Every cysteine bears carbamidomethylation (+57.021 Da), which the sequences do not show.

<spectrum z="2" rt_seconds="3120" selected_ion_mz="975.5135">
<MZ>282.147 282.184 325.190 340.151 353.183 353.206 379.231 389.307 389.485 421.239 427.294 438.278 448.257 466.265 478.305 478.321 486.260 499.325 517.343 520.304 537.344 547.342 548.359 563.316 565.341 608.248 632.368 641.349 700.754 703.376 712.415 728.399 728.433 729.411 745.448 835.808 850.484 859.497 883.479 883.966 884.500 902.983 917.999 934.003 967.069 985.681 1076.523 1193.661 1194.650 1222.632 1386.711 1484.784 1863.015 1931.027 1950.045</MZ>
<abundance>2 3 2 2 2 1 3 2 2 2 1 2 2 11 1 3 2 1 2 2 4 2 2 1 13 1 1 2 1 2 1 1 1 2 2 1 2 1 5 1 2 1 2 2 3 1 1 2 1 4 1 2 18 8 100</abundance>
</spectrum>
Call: SPPALVYDFSQLDEKLK
Confidence in the match: 0.99
Elemental formula: C90H140N20O28
Calculated monoisotopic mass: 1949.0146 Da
Precursor mass error: -1.1 ppm
Explained intensity: 75%
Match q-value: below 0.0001
Precursor neutral mass: 1949.012 Da
Assignments: 282.147 -> b3; 282.184 -> int PAL; 325.190 -> a4; 353.183 -> b4; 438.278 -> a5; 448.257 -> b5-H2O; 466.265 -> b5; 478.305 -> int PPALV; 486.260 -> int LDEK; 499.325 -> y4-H2O; 517.343 -> y4; 537.344 -> a6; 565.341 -> b6; 632.368 -> y5; 728.399 -> b7; 728.433 -> y6-NH3; 745.448 -> y6; 883.479 -> y15^2+; 1222.632 -> y10; 1484.784 -> y12; 1863.015 -> y16; 1950.045 -> precursor

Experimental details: The analysed material came from Arabidopsis thaliana. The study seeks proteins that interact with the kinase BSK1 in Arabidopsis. The sample: material: seedlings; time: 10 days; extract: anti-GFP immunoprecipitation. The proteins were cleaved with trypsin. Recorded with CID fragmentation (instrument: timsTOF Pro).